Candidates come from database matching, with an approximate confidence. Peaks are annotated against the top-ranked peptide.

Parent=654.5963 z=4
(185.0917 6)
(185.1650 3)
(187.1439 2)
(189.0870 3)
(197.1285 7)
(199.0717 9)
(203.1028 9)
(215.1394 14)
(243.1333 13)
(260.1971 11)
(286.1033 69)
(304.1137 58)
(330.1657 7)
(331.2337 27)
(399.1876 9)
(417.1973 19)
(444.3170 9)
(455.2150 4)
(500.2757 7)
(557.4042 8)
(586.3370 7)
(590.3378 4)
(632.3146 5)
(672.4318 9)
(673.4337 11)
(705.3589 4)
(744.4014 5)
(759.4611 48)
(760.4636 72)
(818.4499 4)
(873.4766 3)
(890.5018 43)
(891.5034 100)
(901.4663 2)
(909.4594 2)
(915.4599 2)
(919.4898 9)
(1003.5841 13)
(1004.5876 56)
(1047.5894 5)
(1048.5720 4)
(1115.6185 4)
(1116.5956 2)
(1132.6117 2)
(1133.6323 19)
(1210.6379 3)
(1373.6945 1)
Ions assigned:
mz,ion
1133.6323,y_19-H2O++
919.4898,y_8
203.1028,b_2
185.0917,b_2-H2O
1047.5894,y_9
818.4499,y_7
705.3589,y_6
590.3378,y_5
1210.6379,y_10
901.4663,b_8
915.4599,y_15++
1373.6945,y_11
Candidate: TTELVNKDLDIYYKTLDQAIMK
Reliability: fairly confident
Modified residues: none | Elemental formula: C117H191N27O38S | Share of listed intensity explained: 10% | Cleavages seen: 10 of 21 | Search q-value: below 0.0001 | Measured neutral mass: 2614.356 Da
Probable second peptide in the scan: SSELMSDLIALK (2+, m/z 653.85): y_2 260.1971, b_3 304.1137, y_3 331.2337, b_4 417.1973, y_4 444.3170, y_5 557.4042, y_6 672.4318, y_7 759.4611, y_8 890.5018, y_9 1003.5841

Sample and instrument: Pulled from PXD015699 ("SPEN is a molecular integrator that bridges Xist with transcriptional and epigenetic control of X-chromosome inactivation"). The sample was obtained from Mus musculus. Sample conditions: material: nuclear extract; extract: GFP-trap immunoprecipitate. Digestion protease: trypsin. Acquired on Q Exactive HF-X with HCD.